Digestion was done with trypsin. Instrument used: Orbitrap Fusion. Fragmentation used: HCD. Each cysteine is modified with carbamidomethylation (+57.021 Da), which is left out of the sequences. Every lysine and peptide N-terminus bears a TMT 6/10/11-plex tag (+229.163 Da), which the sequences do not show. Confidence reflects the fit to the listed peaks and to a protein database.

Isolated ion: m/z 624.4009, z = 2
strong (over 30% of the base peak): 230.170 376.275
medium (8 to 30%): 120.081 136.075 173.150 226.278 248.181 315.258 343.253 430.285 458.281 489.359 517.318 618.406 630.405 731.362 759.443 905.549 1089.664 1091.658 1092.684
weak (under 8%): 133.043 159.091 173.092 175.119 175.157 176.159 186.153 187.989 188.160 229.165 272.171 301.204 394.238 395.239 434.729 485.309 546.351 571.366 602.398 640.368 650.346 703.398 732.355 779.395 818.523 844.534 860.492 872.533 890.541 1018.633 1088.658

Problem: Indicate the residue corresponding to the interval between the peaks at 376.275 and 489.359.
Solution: Difference 113.084, in line with leucine or isoleucine (L/I) (residue mass 113.084).

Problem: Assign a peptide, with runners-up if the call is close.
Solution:
  ISSLEIK: very high

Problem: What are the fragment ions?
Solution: [(230.170, "cleaved tag"), (376.275, "y1"), (759.443, "b5"), (905.549, "y6"), (343.253, "b1"), (315.258, "a1"), (489.359, "y2"), (618.406, "y3"), (517.318, "b3"), (430.285, "b2"), (630.405, "b4"), (872.533, "b6"), (844.534, "a6"), (818.523, "y5")]

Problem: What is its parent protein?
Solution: Coiled-coil domain-containing protein 91 (CCDC91, Q7Z6B0), residues 138 to 144.

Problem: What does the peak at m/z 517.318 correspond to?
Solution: m/z 517.318: b3, the first 3 residues (ISS), charge 1+.

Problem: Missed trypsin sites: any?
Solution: Missed sites: 0.